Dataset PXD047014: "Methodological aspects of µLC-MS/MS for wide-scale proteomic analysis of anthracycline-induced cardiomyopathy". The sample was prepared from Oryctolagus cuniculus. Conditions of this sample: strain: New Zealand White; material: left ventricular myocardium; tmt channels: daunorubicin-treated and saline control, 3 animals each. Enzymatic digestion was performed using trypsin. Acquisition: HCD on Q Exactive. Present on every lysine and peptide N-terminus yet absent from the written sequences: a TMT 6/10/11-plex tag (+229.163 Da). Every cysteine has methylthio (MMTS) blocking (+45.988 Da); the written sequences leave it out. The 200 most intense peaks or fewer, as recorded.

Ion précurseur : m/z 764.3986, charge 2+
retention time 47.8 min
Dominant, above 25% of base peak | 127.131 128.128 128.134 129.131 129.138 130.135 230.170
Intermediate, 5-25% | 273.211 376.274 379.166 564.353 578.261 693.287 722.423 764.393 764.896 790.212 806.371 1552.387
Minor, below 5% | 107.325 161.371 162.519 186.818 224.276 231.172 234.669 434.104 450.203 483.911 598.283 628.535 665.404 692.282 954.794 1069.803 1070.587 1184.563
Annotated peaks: 376.274 = y1; 564.353 = y3; 665.404 = y4; 722.423 = y5; 379.166 = b1; 450.203 = b2; 578.261 = b3; 693.287 = b4; 806.371 = b5; 764.393 = prec++; 230.170 = whole tag; 127.131 = tag reporter; 128.128 = tag reporter; 128.134 = tag reporter; 129.131 = tag reporter; 129.138 = tag reporter; 130.135 = tag reporter; 231.172 = whole tag iso1; 764.896 = prec++ iso1
Peptide: CAQDLGTSTK (prob. 99%)
PTMs: only the fixed ones; Cleavages seen: 8 of 9; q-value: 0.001; Species: Oryctolagus cuniculus; Observed mass: 1526.783 Da